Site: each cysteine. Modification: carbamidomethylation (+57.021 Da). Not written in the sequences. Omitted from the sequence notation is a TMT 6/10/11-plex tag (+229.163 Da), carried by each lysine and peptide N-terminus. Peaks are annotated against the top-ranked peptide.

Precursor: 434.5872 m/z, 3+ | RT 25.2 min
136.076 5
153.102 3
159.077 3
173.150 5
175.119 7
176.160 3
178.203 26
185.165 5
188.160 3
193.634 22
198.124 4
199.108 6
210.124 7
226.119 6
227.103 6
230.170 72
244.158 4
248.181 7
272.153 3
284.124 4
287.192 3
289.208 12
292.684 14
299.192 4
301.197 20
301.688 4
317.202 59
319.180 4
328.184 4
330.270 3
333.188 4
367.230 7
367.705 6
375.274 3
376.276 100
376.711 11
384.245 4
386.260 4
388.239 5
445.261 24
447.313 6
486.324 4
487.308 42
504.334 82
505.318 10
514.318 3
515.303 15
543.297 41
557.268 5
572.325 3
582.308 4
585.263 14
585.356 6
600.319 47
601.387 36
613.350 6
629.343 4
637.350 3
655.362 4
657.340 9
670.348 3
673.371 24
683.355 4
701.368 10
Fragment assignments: y1 +K at 376.276 | y2 +Q at 504.334 | y3 +P at 601.387 | y3^2+ at 301.197 | b1 +S at 317.202 | b3 +PE at 543.297 | b4 +G at 600.319 | b5 +T at 701.368 | y2-H2O at 486.324 | y2-NH3 at 487.308 | y2-NH3^2+ at 244.158 | y3-NH3^2+ at 292.684 | b4-H2O at 582.308 | b5-H2O at 683.355 | a1 at 289.208 | a2 at 386.260 | a3 at 515.303 | a4 at 572.325 | a5 at 673.371 | int GT at 159.077 | int PQ-CO at 198.124 | int TP at 199.108 | int PQ at 226.119 | int PE at 227.103 | int PEG at 284.124 | cleaved tag at 230.170
Putative IDs: {"SPEGTPQK": "99%"}
Formula: C51[13C]8H98N12[15N]2O18 | Calculated mass: 1300.7393 Da | Precursor error: +0.4 ppm | Explained intensity: 71% | Cleavages seen: 6 of 7 | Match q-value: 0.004 | Protein match: Zinc finger C3HC-type protein 1 (Zc3hc1, Q80YV2) | Residues: 24-31 | Precursor neutral mass: 1300.740 Da

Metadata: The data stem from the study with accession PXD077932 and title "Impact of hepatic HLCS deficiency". The sample derives from Mus musculus. Sample details: run type: fraction series; material: liver; genotype: Hlcs floxed; time: 24 h fasted; tmt mix: eGFP-injected control and iCre-injected Hlcs liver knockout; fraction: 16. Digestion protease: trypsin. The peptide ions were fragmented by HCD; the mass spectrometer was Orbitrap Fusion Lumos.